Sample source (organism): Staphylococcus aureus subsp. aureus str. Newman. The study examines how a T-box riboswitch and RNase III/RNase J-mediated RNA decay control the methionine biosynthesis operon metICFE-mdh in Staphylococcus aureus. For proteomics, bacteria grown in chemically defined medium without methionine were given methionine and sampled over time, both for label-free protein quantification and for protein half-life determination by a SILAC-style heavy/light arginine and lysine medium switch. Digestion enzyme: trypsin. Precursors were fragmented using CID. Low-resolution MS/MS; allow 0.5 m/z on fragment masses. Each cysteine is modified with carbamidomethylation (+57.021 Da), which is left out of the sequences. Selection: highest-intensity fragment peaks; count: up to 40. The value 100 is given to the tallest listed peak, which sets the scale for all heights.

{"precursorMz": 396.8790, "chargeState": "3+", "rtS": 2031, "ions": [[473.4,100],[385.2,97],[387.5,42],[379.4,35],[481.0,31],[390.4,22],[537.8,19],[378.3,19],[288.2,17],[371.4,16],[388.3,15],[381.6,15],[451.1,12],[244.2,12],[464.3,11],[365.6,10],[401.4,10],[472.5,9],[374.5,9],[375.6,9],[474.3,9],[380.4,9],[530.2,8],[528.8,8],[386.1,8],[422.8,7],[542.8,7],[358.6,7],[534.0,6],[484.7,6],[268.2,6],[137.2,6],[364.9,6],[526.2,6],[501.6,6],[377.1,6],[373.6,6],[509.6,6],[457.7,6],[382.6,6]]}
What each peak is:
288.2 y2
401.4 y3
472.5 y4
422.8 y7++
473.4 y8++
537.8 y9++
244.2 b2
Likeliest peptide: NETEKDALIR (very strong)
Formula: C49H85N15O19 | Theoretical neutral mass: 1187.6146 Da | Backbone bonds with an ion: 6 of 9 | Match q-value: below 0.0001 | Taxon: Staphylococcus aureus | Neutral mass: 1187.615 Da | Order not shown by the fragments: E4-D6, I9-R10